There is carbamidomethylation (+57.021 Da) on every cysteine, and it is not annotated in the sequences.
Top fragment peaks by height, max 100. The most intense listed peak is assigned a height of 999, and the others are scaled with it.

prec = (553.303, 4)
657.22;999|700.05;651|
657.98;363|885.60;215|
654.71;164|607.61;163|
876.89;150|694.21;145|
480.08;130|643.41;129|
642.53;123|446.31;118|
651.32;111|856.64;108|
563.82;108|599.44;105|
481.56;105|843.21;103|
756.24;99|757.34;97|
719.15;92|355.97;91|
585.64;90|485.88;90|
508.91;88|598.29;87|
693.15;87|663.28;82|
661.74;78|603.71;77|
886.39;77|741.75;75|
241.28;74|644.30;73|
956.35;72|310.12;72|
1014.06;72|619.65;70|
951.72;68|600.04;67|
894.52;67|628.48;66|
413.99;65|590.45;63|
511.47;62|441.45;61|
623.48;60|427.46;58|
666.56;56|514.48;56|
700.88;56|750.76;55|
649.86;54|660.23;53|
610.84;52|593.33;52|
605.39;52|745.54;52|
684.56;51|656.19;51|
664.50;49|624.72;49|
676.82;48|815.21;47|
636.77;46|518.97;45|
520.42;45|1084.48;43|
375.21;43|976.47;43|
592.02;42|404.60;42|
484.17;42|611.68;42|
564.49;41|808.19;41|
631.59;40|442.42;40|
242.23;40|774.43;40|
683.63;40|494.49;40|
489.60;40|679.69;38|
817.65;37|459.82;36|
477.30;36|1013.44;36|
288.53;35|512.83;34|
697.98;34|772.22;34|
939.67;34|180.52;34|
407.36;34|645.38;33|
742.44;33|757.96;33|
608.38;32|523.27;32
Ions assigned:
- 310.12: y(2) +YK
- 480.08: y(4) +GL
- 643.41: y(5) +Y
- 756.24: y(6) +L
- 1013.44: y(8) +KE
- 563.82: y(9)^2 +L
- 693.15: y(11)^2 +EE
- 856.64: y(14)^2 +PDD
- 657.22: y(16)^3 +TR
- 700.05: y(17)^3 +K
- 1084.48: b(9)
- 599.44: b(10)^2 +L
- 663.28: b(11)^2 +K
- 485.88: b(12)^3 +E
- 885.60: y(7) or b(15)-H2O^2
Proposed sequence: LKTRPDDEELKELYGLYK (confidence 90%)
Calculated monoisotopic mass: 2209.1630 Da
Bond coverage: 11 of 17
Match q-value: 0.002

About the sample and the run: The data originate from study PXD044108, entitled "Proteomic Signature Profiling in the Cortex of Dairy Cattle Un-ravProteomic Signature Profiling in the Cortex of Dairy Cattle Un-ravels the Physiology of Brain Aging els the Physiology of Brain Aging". Sample organism: Bos taurus. Protease: trypsin. These are CID spectra acquired on LTQ Orbitrap. Fragment masses are of low resolution, good to about 0.5 m/z.